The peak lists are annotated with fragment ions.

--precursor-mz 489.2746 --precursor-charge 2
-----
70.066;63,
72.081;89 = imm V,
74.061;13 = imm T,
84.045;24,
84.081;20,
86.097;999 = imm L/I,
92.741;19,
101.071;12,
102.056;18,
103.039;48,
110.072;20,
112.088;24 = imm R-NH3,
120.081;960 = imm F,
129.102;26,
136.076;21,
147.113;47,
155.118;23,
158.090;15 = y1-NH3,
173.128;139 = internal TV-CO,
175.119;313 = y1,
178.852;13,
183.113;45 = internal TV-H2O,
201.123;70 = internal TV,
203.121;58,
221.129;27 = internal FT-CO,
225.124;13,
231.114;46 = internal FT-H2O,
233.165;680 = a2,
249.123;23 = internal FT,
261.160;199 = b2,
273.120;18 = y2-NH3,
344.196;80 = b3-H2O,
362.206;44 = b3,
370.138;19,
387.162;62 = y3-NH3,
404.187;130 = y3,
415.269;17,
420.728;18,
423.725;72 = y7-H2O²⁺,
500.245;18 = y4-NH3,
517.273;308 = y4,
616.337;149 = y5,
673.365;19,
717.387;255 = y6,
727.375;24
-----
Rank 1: LFTVLNDR
Est. probability: 99%
Modifications: none; Formula: C44H72N12O13; Monoisotopic mass: 976.5342 Da; Mass error: +0.5 ppm; Bond coverage: 5 of 7; Observed mass: 976.535 Da; Order taken from the database: L1-F2, N6-D7

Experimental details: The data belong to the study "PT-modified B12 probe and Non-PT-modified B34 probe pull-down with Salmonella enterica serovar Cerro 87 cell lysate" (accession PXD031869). The sample is from Salmonella enterica subsp. enterica serovar Cerro. Sample conditions: strain: Cerro 87; material: cell lysate pull-down; medium: LB; treatment: PT-modified DNA probe B12 pull-down. The enzyme used for digestion was trypsin. MS instrument: Q Exactive.